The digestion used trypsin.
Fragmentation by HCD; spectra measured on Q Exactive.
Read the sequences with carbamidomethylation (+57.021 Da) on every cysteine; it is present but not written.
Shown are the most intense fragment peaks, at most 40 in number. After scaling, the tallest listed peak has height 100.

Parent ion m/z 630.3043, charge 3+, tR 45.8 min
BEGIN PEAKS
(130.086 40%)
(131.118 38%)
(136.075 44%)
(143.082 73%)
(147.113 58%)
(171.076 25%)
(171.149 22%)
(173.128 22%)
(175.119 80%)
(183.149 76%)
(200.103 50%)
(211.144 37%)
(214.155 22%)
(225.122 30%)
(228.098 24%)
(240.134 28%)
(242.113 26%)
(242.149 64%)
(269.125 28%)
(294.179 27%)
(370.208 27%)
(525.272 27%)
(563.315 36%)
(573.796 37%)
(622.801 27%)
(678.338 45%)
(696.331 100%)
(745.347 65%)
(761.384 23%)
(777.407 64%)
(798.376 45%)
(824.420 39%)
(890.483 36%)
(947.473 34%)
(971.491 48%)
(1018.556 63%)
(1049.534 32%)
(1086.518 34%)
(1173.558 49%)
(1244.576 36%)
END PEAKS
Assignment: AAGSLGSTASDFKGETFSR
Match confidence: very strong, 99%
Calculated mass: 1887.8963 Da
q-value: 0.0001
Ions assigned:
BEGIN PEAKS
(130.086 40%) ?
(131.118 38%) ?
(136.075 44%) ?
(143.082 73%) b2
(147.113 58%) ?
(171.076 25%) ?
(171.149 22%) ?
(173.128 22%) ?
(175.119 80%) y1
(183.149 76%) ?
(200.103 50%) b3
(211.144 37%) ?
(214.155 22%) ?
(225.122 30%) ?
(228.098 24%) ?
(240.134 28%) ?
(242.113 26%) ?
(242.149 64%) ?
(269.125 28%) b4-H2O
(294.179 27%) ?
(370.208 27%) ?
(525.272 27%) ?
(563.315 36%) ?
(573.796 37%) ?
(622.801 27%) y11²⁺
(678.338 45%) ?
(696.331 100%) y6
(745.347 65%) y14²⁺
(761.384 23%) ?
(777.407 64%) ?
(798.376 45%) ?
(824.420 39%) y7
(890.483 36%) ?
(947.473 34%) ?
(971.491 48%) y8
(1018.556 63%) ?
(1049.534 32%) ?
(1086.518 34%) y9
(1173.558 49%) y10
(1244.576 36%) y11
END PEAKS